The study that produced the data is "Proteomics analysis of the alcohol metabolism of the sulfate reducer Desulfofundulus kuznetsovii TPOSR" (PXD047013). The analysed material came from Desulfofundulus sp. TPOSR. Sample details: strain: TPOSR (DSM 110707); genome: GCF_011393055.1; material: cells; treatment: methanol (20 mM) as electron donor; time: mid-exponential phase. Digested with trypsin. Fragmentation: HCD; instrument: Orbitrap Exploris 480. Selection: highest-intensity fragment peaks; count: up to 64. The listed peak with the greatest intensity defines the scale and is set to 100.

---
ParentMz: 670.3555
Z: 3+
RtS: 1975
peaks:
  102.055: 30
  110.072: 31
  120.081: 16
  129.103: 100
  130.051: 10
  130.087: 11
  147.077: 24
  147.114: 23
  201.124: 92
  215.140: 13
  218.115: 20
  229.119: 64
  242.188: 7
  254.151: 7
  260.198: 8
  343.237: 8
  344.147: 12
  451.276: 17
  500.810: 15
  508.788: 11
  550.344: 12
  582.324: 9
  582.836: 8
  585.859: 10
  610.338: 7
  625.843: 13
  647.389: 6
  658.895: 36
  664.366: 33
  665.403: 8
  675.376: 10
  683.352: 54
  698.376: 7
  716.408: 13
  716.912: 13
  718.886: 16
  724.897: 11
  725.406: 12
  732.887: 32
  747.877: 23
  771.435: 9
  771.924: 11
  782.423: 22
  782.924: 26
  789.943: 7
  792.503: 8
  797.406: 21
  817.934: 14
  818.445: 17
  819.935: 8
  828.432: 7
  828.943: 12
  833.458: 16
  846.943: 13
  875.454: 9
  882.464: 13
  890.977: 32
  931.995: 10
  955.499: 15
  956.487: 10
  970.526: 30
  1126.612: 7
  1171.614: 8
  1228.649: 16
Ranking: {"VEDSFDPIRLGGIGHVVAQ": 0.99}
Mods: none
Error: +3.4 ppm
Bond coverage: 11 of 18
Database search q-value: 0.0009
Termini: one end was not made by the enzyme
Assigned peaks: 102.055 imm. E; 110.072 imm. H; 120.081 imm. F; 130.051 y1-NH3; 147.077 y1; 201.124 a2; 218.115 y2; 229.119 b2; 344.147 b3; 610.338 y6; 658.895 y13++; 716.408 y14++; 716.912 y14++ iso1; 789.943 y15++; 797.406 b15++; 833.458 y16++; 846.943 b16++; 882.464 y17-NH3++; 890.977 y17++; 931.995 b18++; 955.499 y18++